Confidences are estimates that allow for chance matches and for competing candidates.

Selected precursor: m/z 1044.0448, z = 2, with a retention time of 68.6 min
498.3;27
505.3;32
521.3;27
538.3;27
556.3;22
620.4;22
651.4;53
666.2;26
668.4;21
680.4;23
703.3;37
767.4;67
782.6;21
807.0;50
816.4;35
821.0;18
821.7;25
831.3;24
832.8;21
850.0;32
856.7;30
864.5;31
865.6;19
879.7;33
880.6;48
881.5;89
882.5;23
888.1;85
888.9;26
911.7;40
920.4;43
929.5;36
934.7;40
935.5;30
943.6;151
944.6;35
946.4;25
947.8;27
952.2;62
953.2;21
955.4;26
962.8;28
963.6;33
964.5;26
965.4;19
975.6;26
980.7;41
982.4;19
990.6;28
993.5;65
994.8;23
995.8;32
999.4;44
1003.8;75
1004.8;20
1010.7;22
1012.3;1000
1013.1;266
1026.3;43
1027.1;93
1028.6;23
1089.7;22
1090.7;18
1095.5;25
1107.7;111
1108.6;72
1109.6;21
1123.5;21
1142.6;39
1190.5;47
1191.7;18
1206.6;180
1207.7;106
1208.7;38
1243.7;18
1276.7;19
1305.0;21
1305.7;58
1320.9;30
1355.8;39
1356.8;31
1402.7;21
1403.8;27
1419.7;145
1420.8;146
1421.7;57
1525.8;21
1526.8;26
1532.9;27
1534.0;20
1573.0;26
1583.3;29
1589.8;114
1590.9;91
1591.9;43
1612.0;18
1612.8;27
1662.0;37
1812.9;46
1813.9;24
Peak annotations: {"y4": 505.3, "y5": 620.4, "y6": 767.4, "y8": 993.5, "y9": 1107.7, "y10": 1206.6, "y11": 1305.7, "y12": 1419.7, "y14": 1589.8, "y16²⁺": 888.1, "b5": 498.3, "b7": 668.4, "b8": 782.6, "b9": 881.5, "b12": 1207.7, "b13": 1320.9, "b17": 1812.9, "y8-H2O": 975.6, "y12-NH3": 1402.7, "b6-NH3": 538.3, "b7-NH3": 651.4, "b9-NH3": 864.5, "b10-NH3": 963.6, "b9-NH3+i": 865.6, "b9+i": 882.5, "b10-NH3+i": 964.5, "y9+i": 1108.6, "b12+i": 1208.7, "y12+i": 1420.8, "y14+i": 1590.9, "b17+i": 1813.9}
Likeliest peptide: AIQNAGINVVNLLM(+15.99)DDDKK - very high, 99%
Modifications: oxidation on M14
Calculated monoisotopic mass: 2086.0729 Da
Precursor mass error: +1.1 ppm
Matched intensity: 35%
Bonds covered: 12 of 18
Measured neutral mass: 2086.075 Da
Residues the ladder does not order: A1-Q3, N4-A5, G6-I7

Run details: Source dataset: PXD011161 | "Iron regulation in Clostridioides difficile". Species sampled: Clostridioides difficile 050-P50-2011. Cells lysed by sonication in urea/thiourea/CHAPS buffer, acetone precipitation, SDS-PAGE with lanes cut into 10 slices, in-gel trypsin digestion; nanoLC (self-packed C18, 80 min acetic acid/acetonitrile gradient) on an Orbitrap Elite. Sample details: material: cells (cytoplasmic proteome); genotype: wild type; treatment: low iron; dose: 0.2 µM iron; time: exponential growth phase; medium: Clostridium difficile minimal medium (CDMM). Enzymatic digestion was performed using trypsin. Run on LTQ Orbitrap Elite, fragmented with CID. Expect fragment mass errors of up to 0.5 m/z.